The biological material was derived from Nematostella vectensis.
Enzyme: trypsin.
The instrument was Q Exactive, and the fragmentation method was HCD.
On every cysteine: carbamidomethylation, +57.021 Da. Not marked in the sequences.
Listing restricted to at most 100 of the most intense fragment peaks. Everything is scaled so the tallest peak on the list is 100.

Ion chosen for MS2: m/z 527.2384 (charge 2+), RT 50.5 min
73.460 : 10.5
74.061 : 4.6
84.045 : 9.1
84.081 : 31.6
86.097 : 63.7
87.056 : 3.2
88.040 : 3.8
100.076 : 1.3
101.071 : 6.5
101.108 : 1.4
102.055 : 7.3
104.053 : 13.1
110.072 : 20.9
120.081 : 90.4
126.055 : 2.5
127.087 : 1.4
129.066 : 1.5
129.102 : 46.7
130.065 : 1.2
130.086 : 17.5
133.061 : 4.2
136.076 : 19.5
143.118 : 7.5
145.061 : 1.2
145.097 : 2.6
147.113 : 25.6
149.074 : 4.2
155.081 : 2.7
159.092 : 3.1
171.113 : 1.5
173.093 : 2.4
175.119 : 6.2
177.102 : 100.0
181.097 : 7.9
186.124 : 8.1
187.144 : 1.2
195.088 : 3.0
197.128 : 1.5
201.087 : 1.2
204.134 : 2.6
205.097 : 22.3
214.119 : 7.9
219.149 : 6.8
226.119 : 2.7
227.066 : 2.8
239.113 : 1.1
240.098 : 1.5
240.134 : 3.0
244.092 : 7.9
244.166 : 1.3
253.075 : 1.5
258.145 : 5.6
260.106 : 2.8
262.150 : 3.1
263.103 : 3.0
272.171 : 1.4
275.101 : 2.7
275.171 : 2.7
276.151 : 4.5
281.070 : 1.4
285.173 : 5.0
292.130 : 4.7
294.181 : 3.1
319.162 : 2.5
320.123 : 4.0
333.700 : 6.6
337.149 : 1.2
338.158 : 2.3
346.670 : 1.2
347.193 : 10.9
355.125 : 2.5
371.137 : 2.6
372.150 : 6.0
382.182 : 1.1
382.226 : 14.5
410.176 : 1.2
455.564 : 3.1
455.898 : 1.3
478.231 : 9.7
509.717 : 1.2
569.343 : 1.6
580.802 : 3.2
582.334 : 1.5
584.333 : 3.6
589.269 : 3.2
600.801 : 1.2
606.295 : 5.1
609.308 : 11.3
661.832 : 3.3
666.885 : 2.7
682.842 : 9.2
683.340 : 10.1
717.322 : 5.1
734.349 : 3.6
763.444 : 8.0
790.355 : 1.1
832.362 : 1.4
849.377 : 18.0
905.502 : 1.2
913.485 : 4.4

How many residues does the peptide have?
9 residues in total.

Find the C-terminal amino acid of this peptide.
K (lysine).

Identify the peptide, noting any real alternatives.
GFDQQMAEK [very high]

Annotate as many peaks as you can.
84.045 -> Imm-E-H2O, 84.081 -> Imm-K-NH3, 88.040 -> Imm-D, 101.071 -> Imm-Q, 101.108 -> Imm-K, 102.055 -> Imm-E, 104.053 -> Imm-M, 120.081 -> Imm-F, 129.102 -> y1-H2O, 130.086 -> y1-NH3, 147.113 -> y1, 173.093 -> int AE-CO, 177.102 -> a2, 201.087 -> int AE, 205.097 -> b2, 244.092 -> int DQ, 258.145 -> y2-H2O, 260.106 -> int QM, 263.103 -> int FD, 276.151 -> y2, 292.130 -> a3, 320.123 -> b3, 347.193 -> y3, 372.150 -> int DQQ, 478.231 -> y4, 589.269 -> y5-NH3, 606.295 -> y5, 717.322 -> y6-NH3, 734.349 -> y6, 832.362 -> y7-NH3, 849.377 -> y7

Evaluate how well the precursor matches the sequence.
Theory gives m/z 527.2371; the error is then +2.4 ppm.

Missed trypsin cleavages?
No, none.

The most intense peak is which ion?
At m/z 177.102 the ion is a2, which denotes the first 2 residues (GF), charge 1+, minus CO.